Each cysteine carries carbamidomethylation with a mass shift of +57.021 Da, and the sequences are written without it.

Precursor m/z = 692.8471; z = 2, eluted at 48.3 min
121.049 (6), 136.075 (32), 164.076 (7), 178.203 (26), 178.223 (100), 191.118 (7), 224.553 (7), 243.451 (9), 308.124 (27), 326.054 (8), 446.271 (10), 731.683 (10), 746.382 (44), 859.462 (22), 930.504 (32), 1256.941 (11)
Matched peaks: 746.38 y6; 930.50 y8; 136.08 imm Y; 308.12 b3; 859.46 y7; 446.27 y3
Interpretation: SGYFALGNEK(+114.04)GK 80% / SGYFALGNEKGK(+114.04) 10%
Protein: U3 small nucleolar RNA-associated protein 18 homolog (UTP18, Q9Y5J1); Protein positions: 533-544; Measured neutral mass: 1383.680 Da

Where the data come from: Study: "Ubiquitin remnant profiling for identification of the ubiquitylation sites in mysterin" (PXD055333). Derived from Homo sapiens. Conditions of this sample: strain: HEK293T; material: cells; genotype: mysterin RING finger mutant (H4014N) overexpression; extract: K-ε-GG ubiquitin remnant peptide enrichment. Digestion protease: trypsin. The instrument in this experiment was Orbitrap Fusion Lumos; ions were fragmented by HCD.